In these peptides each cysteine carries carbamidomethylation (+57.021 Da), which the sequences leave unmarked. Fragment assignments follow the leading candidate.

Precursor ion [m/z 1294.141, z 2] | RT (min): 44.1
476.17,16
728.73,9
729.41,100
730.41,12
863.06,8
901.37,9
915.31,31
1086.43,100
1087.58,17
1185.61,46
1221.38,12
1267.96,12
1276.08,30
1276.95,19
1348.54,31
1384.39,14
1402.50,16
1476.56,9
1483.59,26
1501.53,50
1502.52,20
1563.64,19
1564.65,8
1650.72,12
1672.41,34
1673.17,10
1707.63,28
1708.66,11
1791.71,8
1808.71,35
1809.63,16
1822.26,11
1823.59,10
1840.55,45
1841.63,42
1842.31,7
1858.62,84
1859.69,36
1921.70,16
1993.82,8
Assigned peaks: 476.17: y4; 729.41: y7 +PGV; 915.31: y8 +W; 1086.43: y10 +GN; 1185.61: y11 +V; 1348.54: y12 +Y; 1476.56: y13 +Q; 1563.64: y14 +S; 1650.72: y15 +S; 1707.63: y16 +G; 1808.71: y17 +T; 1921.70: y18 +L; 1402.50: b13; 1501.53: b14 +V; 1858.62: b17 +GNW; 1791.71: y17-NH3; 863.06: b8-NH3; 1221.38: b12-H2O; 1384.39: b13-H2O; 1483.59: b14-H2O; 730.41: y7 M+1; 1087.58: y10 M+1; 1502.52: b14 M+1; 1564.65: y14 M+1; 1708.66: y16 M+1; 1809.63: y17 M+1; 1859.69: b17 M+1
Suggested sequence: TTMFNALTGSSQYVGNWPGVTVEK (prob. 90%)
Formula: C115H175N29O37S
Bonds covered: 12 of 23
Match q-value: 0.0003
Observed mass: 2586.267 Da
Order taken from the database: T1-A6, G15-N16, P18-V20, T21-K24

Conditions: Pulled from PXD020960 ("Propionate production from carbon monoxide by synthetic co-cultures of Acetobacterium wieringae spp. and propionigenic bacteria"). Organisms in this study: Acetobacterium wieringae and Anaerotignum neopropionicum DSM 3847. Conditions of this sample: strain: Acetobacterium wieringae strain JM + Anaerotignum neopropionicum DSM 3847; material: cell pellet; treatment: carbon monoxide with 20 mM acetate; medium: basal medium with 1 mM formate, 0.1 g/L yeast extract, 20 mM acetate, CO/N2/CO2 (50:30:20) headspace; time: day 4; extract: SDS lysate, in-gel trypsin digest; fraction: gel slice 1. enzyme=trypsin. Precursors were fragmented using CID; instrument: LTQ Orbitrap. Fragment tolerance: 0.5 m/z.